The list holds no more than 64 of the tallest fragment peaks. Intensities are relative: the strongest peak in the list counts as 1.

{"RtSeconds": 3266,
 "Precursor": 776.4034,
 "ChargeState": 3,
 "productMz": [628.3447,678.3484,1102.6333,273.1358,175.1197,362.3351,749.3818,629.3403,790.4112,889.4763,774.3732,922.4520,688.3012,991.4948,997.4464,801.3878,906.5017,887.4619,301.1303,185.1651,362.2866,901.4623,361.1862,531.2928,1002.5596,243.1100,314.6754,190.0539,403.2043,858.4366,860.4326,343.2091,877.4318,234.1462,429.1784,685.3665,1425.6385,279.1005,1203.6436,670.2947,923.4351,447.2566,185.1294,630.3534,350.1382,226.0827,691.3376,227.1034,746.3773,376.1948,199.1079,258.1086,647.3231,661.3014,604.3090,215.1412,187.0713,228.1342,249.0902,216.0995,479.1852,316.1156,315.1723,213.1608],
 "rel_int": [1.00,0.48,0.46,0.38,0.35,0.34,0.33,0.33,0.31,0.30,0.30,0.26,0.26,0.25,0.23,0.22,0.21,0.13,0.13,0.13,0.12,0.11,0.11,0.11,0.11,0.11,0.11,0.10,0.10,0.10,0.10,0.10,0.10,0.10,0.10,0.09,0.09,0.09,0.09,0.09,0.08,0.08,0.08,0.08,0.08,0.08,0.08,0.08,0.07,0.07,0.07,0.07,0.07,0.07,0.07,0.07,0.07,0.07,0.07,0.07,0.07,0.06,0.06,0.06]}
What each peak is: 175.1197 (y1), 361.1862 (y3), 531.2928 (y5), 628.3447 (y6), 314.6754 (y6++), 922.4520 (y8), 691.3376 (b6), 790.4112 (b7), 889.4763 (b8), 1002.5596 (b9), 1203.6436 (b12), 227.1034 (b2-NH3), 216.0995 (GGT internal), 350.1382 (TTM(ox) internal)
Possible sequences:
1. KDLYGNVVLSGGTTM(ox)FPGIADR (confidence 90%)
Theoretical neutral mass: 2326.1627 Da
Mass error: +11.0 ppm
Matched intensity: 30%
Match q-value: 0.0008

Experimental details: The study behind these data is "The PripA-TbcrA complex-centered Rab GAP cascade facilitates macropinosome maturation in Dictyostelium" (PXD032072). The sample is from Dictyostelium discoideum. Peptides were generated by digestion with trypsin. The peptide ions were fragmented by HCD; the mass spectrometer was Q Exactive.